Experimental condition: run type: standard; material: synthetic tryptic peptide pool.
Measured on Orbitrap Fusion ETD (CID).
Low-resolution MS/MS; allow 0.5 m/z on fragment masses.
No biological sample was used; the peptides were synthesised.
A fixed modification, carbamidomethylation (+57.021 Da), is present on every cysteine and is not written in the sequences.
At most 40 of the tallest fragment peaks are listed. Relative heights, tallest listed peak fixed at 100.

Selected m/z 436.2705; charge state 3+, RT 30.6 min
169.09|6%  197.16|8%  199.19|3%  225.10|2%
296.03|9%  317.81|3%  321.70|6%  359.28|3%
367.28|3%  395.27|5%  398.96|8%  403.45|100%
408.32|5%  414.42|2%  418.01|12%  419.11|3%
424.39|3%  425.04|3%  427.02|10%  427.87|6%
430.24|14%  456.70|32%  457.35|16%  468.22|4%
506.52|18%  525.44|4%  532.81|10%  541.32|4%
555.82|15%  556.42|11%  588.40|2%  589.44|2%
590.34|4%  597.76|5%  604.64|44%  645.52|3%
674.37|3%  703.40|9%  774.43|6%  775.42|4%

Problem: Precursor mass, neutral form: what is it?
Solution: In daltons, 1305.790, from (m/z − 1.00728) × 3.

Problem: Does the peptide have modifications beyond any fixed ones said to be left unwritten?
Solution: No modification to report.

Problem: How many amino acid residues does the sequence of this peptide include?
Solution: 12 residues long.

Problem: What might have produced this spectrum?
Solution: VPVVPPKPQFAK
Posterior probability: 99%
Competing matches: nothing close

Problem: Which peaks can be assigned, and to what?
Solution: y5 = 590.34, y8^2 = 456.70, y9^2 = 506.52, y10^2 = 555.82, y11^2 = 604.64, y11^3 = 403.45, b2 = 197.16, b4 = 395.27, b6 = 589.44, b7^2 = 359.28, b8-H2O^2 = 398.96, a2 = 169.09, b3 or y5^2 = 296.03, p-H2O^3 = 430.24